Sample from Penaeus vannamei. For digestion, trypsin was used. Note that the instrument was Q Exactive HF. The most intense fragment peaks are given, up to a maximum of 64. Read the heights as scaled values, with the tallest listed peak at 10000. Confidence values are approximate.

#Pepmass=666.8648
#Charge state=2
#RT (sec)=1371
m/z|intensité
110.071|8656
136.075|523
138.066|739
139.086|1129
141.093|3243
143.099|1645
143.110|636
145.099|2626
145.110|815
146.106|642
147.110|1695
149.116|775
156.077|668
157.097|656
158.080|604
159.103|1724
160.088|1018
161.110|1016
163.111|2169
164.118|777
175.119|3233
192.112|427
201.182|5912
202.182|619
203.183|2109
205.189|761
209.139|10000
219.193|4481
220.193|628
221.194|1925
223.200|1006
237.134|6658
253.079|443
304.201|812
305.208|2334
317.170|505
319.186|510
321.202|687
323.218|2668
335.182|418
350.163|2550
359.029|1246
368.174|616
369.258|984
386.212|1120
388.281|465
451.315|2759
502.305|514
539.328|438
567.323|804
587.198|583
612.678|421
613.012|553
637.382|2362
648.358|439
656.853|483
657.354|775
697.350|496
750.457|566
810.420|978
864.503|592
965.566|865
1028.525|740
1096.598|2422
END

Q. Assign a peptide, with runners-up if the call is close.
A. HVMTNLGEK[iTRAQ8plex]
Match probability: 0.99
Alternatives: none in contention

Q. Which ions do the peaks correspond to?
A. 209.14: a_2, 110.07: H immonium, 237.13: b_2, 451.32: y_1, 350.16: b_3-H2O, 1096.60: y_7, 637.38: y_3, 965.57: y_6, 368.17: b_3, 864.50: y_5, 750.46: y_4